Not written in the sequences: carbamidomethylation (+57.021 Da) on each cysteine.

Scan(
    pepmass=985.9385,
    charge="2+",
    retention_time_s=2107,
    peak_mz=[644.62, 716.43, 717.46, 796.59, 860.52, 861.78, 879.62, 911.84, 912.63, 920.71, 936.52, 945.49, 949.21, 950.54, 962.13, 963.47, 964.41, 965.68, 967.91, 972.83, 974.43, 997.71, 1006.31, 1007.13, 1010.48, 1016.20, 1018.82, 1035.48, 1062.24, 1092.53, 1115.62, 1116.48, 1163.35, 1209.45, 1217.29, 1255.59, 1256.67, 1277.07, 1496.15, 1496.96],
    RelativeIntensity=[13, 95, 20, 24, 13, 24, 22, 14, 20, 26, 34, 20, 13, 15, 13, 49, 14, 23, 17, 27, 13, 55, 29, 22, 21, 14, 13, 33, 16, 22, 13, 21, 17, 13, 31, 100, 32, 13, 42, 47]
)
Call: M[Oxidation]LCDALDEAGYPASVITE - 60%
Peak identities: 716.43 = y7 | 879.62 = y8 | 936.52 = y9 | 964.41 = b8 | 1035.48 = b9 | 1092.53 = b10 | 1255.59 = b11 | 717.46 = y7 13C | 1256.67 = b11 13C

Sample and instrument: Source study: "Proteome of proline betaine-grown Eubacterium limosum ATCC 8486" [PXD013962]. The sample was sourced from Eubacterium limosum. Anaerobic cultures harvested at OD600 0.45; cryogrinding, RIPA and urea/thiourea lysis, TCA precipitation, trypsin digestion; 2D LC (high-pH C18, 8 fractions, then low-pH C18) on Orbitrap Fusion with CID/ETD ion-trap MS2. The sample: strain: ATCC 8486; material: cells; medium: defined medium with 50 mM proline betaine; treatment: growth substrate proline betaine. For digestion, trypsin was used. The instrument was Orbitrap Fusion. Fragment m/z values are accurate only to about 0.5.